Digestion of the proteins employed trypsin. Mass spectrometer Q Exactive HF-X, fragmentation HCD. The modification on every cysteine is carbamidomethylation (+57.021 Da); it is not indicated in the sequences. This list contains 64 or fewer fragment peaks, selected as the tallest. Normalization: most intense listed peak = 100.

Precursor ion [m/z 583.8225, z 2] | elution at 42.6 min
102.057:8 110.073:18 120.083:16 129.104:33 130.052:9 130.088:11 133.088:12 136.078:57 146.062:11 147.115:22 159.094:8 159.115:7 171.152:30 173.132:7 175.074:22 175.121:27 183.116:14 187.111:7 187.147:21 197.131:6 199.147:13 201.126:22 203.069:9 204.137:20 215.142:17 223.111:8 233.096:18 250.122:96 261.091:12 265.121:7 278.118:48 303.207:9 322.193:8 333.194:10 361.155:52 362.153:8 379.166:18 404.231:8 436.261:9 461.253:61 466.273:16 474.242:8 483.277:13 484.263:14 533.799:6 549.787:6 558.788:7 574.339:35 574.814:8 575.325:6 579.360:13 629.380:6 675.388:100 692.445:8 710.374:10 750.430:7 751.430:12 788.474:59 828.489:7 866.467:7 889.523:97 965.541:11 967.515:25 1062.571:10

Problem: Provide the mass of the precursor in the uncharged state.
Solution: 1165.630 Da, from (m/z − 1.00728) × 2.

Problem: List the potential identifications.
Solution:
* NYTITLGASAR, 99%

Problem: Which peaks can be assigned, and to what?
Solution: {"175.121": "y(1) +R", "333.194": "y(3) +SA", "404.231": "y(4) +A", "461.253": "y(5) +G", "574.339": "y(6) +L", "675.388": "y(7) +T", "788.474": "y(8) +I", "889.523": "y(9) +T", "278.118": "b(2) +NY", "379.166": "b(3) +T", "436.261": "y(9)-H2O 2+", "261.091": "b(2)-NH3", "361.155": "b(3)-H2O", "474.242": "b(4)-H2O", "250.122": "a(2)", "574.814": "p-H2O 2+", "187.147": "TI-CO internal", "197.131": "TI-H2O internal", "215.142": "TI internal", "265.121": "YT internal", "136.078": "immonium Y"}

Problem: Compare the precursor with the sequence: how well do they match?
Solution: The m/z should be 583.8118 in theory, so the error is +18.3 ppm.

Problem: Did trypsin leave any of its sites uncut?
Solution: Missed cleavages: none.

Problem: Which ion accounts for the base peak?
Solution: m/z: 675.388 | Ion: y(7) | Description: the last 7 residues (TLGASAR), charge 1+